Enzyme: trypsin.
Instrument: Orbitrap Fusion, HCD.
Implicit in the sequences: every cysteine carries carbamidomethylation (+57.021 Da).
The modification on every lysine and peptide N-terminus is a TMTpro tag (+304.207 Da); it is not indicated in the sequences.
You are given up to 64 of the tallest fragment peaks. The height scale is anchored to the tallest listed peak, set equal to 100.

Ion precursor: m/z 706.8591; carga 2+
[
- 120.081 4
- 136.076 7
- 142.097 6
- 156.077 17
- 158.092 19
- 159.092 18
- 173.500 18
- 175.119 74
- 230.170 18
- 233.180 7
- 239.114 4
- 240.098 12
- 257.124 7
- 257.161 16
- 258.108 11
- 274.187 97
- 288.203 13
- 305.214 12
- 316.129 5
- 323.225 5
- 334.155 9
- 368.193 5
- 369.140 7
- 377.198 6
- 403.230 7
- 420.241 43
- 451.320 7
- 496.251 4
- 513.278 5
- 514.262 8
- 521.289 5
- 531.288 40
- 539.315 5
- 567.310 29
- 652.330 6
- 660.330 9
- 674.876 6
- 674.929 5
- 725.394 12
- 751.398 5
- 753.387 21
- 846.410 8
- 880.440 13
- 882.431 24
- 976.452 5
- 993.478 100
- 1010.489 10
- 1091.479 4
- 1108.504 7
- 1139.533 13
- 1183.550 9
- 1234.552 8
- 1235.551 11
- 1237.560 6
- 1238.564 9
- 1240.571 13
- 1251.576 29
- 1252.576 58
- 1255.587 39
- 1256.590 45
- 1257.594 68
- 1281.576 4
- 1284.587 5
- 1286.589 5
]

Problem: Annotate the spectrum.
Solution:
m/z 175.119: y1 +R
m/z 274.187: y2 +V
m/z 403.230: y3 +E
m/z 531.288: y4 +Q
m/z 660.330: y5 +E
m/z 846.410: y6 +W
m/z 993.478: y7 +F
m/z 420.241: b1 +D
m/z 567.310: b2 +F
m/z 753.387: b3 +W
m/z 882.431: b4 +E
m/z 1010.489: b5 +Q
m/z 1139.533: b6 +E
m/z 158.092: y1-NH3
m/z 257.161: y2-NH3
m/z 513.278: y4-H2O
m/z 514.262: y4-NH3
m/z 976.452: y7-NH3
m/z 539.315: a2
m/z 725.394: a3
m/z 240.098: int(EQ-H2O)
m/z 258.108: int(EQ)
m/z 316.129: int(WE)
m/z 334.155: int(FW)
m/z 120.081: immonium F
m/z 159.092: immonium W
m/z 305.214: intact tag

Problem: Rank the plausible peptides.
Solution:
  DFWEQEVR (prob. 99%)

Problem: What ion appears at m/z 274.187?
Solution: Identity of m/z 274.187: y2 - the last 2 residues (VR), charge 1+.

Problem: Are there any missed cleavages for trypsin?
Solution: Zero.

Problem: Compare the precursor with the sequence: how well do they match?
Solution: The m/z calculates to 706.8601, so the error is -1.4 ppm.

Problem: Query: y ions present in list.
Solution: y1, y2, y3, y4, y5, y6 and y7.